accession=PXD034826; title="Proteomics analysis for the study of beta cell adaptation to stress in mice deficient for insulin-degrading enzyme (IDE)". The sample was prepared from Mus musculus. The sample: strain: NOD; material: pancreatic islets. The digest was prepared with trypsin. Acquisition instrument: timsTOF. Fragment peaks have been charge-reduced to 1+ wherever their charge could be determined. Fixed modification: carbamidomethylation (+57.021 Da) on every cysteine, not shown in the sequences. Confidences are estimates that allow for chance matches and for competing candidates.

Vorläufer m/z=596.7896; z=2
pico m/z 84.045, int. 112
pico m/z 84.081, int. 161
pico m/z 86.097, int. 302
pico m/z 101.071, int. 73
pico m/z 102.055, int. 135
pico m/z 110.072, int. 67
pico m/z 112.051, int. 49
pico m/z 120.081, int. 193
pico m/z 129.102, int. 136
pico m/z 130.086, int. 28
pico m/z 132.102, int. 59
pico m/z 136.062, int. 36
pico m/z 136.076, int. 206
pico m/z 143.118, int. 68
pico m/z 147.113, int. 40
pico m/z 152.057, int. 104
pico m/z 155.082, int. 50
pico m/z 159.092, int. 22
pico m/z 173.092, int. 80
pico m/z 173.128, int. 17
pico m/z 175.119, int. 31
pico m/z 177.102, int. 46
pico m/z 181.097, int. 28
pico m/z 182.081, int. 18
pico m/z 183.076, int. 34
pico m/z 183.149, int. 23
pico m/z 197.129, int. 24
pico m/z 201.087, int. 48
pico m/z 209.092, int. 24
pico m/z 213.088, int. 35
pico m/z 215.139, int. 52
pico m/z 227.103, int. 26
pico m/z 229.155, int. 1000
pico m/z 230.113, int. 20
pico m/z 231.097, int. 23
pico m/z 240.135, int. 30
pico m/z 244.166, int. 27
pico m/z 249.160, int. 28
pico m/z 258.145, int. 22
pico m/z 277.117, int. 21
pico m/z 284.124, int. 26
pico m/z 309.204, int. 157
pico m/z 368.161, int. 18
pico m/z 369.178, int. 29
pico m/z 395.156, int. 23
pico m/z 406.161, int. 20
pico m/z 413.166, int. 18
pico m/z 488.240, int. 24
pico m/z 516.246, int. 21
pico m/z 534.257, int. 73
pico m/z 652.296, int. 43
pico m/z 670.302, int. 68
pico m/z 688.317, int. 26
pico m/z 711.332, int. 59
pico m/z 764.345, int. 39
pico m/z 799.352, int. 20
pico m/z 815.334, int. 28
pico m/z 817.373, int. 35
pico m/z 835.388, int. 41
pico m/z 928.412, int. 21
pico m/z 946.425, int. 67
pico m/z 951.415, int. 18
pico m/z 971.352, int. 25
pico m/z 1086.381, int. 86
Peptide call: EATEKEFEPL
Posterior probability: 99%
PTMs: none
Mass error: -1.1 ppm
Matched intensity: 60%
Cleavages seen: 5 of 9
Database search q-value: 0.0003
Order not fixed by the main ion series: E1-A2, T3-E6
Explained peaks:
84.045	imm. E-H2O
84.081	imm. K-NH3
86.097	imm. L/I
102.055	a1
120.081	imm. F
132.102	y1
173.092	a2
183.076	b2-H2O
201.087	b2
209.092	int(EP-H2O)
213.088	int(TE-H2O)
227.103	int(EP)
229.155	y2
231.097	int(TE)
240.135	int(EK-H2O)
258.145	int(EK)
277.117	int(EF)
284.124	b3-H2O
406.161	int(EFE)
413.166	b4-H2O
488.240	y8-NH3²⁺
534.257	int(EKEF)
670.302	b6-H2O
688.317	b6
817.373	b7-H2O
835.388	b7
946.425	b8-H2O